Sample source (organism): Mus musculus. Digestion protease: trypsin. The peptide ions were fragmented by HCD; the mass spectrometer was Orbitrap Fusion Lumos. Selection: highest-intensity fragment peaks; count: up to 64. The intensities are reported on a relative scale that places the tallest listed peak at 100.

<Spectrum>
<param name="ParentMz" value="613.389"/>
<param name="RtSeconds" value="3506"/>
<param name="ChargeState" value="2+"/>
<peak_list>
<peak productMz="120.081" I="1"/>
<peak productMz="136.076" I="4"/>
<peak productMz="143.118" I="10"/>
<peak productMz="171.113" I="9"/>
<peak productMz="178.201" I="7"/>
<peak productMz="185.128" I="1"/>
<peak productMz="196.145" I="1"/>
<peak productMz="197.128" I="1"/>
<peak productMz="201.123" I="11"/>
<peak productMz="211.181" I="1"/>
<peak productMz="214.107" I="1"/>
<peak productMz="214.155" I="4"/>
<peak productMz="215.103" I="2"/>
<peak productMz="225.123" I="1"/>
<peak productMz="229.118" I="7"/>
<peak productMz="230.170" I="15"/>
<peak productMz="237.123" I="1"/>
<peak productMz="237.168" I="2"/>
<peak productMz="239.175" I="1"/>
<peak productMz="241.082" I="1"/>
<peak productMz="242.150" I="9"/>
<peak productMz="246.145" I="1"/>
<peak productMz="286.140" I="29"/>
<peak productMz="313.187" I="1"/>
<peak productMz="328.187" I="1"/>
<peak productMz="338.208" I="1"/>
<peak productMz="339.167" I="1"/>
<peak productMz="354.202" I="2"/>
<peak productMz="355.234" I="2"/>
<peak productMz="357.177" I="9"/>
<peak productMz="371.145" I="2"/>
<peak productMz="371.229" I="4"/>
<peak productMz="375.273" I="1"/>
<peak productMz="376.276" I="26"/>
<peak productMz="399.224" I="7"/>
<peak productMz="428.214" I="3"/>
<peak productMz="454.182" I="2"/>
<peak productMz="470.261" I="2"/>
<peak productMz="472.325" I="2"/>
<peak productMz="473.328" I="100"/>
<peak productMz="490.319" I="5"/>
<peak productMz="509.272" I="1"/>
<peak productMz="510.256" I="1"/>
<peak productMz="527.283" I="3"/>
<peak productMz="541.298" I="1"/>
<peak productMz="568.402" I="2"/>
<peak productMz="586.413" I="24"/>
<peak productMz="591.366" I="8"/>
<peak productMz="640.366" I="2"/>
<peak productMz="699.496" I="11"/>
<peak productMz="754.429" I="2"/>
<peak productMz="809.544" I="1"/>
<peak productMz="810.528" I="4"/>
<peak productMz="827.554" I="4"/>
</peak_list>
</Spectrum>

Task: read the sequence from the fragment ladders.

The precursor ion at m/z 613.389 carries charge 2+, so its neutral mass is 1224.763 Da.

y ions, from the C-terminus, starting at water plus a proton (19.018):
y1 376.276: +357.258 = K(+229.16)
y2 473.328: +97.052 = P
y3 586.413: +113.085 = L/I
y4 699.496: +113.083 = L/I
y5 827.554: +128.058 = Q
From the end of the y ladder to the whole peptide (MH+): 398.22 = a stretch of undetermined residues

b series read N-terminus first; origin at a proton (1.007):
b2 171.113: +170.106 = a gap, perhaps A + V, or G + L/I
b3 286.140: +115.027 = D
b4 399.224: +113.084 = L/I
b5 527.283: +128.059 = Q
b6 640.366: +113.083 = L/I
Gap from the last b ion to MH+ - H2O: 567.39 = a stretch of undetermined residues

These singly charged ions give only part of the sequence: [170.106]DLQLLPK(tmt). Mass does not tell L from I, so L stands for either.

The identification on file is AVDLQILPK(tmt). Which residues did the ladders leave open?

170.106 = AV (calculated 170.106)
The whole peptide comes to 1224.764 Da, against 1224.763 measured.

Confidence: 99%
What each peak is:
473.328 → y2
286.140 → b3
376.276 → y1
586.413 → y3
230.170 → tag ion
699.496 → y4
201.123 → internal DL-CO
143.118 → a2
242.150 → internal LQ
357.177 → internal DLQ
171.113 → b2
229.118 → internal DL
399.224 → b4
810.528 → y5-NH3
371.229 → a4
214.155 → internal LQ-CO
827.554 → y5
527.283 → b5
470.261 → internal DLQI
355.234 → internal LQI
568.402 → y3-H2O
215.103 → internal VD
640.366 → b6
328.187 → internal VDL
509.272 → b5-H2O
510.256 → b5-NH3